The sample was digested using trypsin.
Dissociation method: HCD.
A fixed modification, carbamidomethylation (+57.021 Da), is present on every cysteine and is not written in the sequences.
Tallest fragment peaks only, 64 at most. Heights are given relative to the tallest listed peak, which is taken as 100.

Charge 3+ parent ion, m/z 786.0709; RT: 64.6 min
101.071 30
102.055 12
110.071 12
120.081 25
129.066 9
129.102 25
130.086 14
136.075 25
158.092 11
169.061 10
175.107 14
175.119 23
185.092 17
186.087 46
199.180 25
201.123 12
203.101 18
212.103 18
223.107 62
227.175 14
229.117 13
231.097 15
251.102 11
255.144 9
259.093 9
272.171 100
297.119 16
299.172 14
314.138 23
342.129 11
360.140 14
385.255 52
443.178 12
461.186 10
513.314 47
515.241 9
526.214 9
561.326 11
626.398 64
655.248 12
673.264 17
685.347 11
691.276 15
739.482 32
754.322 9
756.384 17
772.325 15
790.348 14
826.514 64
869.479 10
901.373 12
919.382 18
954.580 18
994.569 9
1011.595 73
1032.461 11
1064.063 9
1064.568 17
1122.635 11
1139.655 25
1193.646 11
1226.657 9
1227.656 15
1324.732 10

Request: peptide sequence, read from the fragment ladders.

The precursor has m/z 786.0709 and charge 3+, which gives a neutral mass of 2355.191 Da.

y ladder from the C-terminus, baseline water + proton = 19.018:
y1 175.119: +156.101 = R
y2 272.171: +97.052 = P
y3 385.255: +113.084 = L/I
y4 513.314: +128.059 = Q
y5 626.398: +113.084 = L/I
y6 739.482: +113.084 = L/I
y7 826.514: +87.032 = S
y8 954.580: +128.066 = Q
y9 1011.595: +57.015 = G
y10 1139.655: +128.060 = Q
y12 1324.732: +185.077 = a gap that fits A + N, or G + Q (order open)
MH+ - last y ion: 1031.47 = a gap, not read here

We read the b series from the N-terminus, starting from a proton (1.007):
b2 203.101: +202.094 = a gap that fits A + M, or T + T (order open)
b4 461.186: +258.085 = tentatively E + E
b6 691.276: +230.090 = a gap that fits E + T, or M + V (order open)
b7 790.348: +99.072 = V
b8 919.382: +129.034 = E

b 919.382 plus y 1324.732 differs from the neutral mass plus two protons by 113.09 = L/I

Together the steps give [202.094][258.085][230.090]VEL[185.077]QGQSLLQLPR, with each open stretch written as its mass. Any L could be I.

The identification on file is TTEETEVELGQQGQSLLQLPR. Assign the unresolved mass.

Gap 202.094 -> TT (202.095)
Gap 258.085 -> EE (258.085)
Gap 230.090 -> TE (230.090)
Gap 185.077 -> GQ (185.080)
Total: 2355.192 Da calculated, 2355.191 Da from the precursor.

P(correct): 99%
Identified fragments:
175.119 y1
272.171 y2
385.255 y3
513.314 y4
626.398 y5
739.482 y6
826.514 y7
954.580 y8
1011.595 y9
1139.655 y10
1324.732 y12
203.101 b2
461.186 b4
691.276 b6
790.348 b7
919.382 b8
158.092 y1-NH3
255.144 y2-NH3
994.569 y9-NH3
1122.635 y10-NH3
561.326 y10-H2O²⁺
185.092 b2-H2O
314.138 b3-H2O
443.178 b4-H2O
673.264 b6-H2O
901.373 b8-H2O
175.107 a2
186.087 int(GQ)
199.180 int(LL-CO)
201.123 int(SL)
227.175 int(LL)
229.117 int(EV)
231.097 int(TE)
259.093 int(EE)
299.172 int(LGQ)
342.129 int(TEE-H2O)
360.140 int(TEE)
101.071 immonium Q
102.055 immonium E